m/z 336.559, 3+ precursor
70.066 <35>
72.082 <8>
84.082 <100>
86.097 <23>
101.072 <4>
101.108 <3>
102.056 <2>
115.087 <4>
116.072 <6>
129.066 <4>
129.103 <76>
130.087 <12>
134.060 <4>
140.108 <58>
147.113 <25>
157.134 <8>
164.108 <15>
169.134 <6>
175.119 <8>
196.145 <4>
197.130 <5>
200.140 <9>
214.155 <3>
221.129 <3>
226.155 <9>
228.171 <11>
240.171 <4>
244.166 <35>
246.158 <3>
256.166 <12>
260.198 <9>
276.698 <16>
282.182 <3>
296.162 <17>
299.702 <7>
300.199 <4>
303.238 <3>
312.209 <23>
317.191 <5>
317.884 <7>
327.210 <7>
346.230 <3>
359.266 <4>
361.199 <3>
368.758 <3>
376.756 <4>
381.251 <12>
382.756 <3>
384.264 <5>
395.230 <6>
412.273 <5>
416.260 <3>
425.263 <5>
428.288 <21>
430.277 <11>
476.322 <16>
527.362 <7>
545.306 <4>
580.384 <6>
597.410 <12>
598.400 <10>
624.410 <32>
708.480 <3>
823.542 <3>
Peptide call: K(prop)AKPVK(prop)PK
Chance of being right: 0.85
Not ruled out: another sequence or form [0.15]
Molecular formula: C48H86N12O11; Calculated mass: 1006.6539 Da; Share of listed intensity explained: 55%; Bonds covered: 7 of 7; Organism: Homo sapiens; Precursor neutral mass: 1006.655 Da
Explained peaks: imm. P (70.066), imm. V (72.082), imm. K-NH3 (84.082), imm. K (101.108), y1-H2O (129.103), y1-NH3 (130.087), y1 (147.113), a1 (157.134), y2-H2O (226.155), a2 (228.171), y2 (244.166), b2 (256.166), b5-NH3++ (282.182), y6++ (376.756), int PVK(prop) (381.251), b6++ (382.756), b3 (384.264), y7++ (412.273), y3 (428.288), y4 (527.362), b5 (580.384), y5 (624.410), y7 (823.542)

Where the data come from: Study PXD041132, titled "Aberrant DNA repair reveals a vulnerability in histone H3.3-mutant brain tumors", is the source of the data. Organism: Homo sapiens. The enzyme used for digestion was trypsin. Fragmentation: HCD; instrument: Q Exactive HF.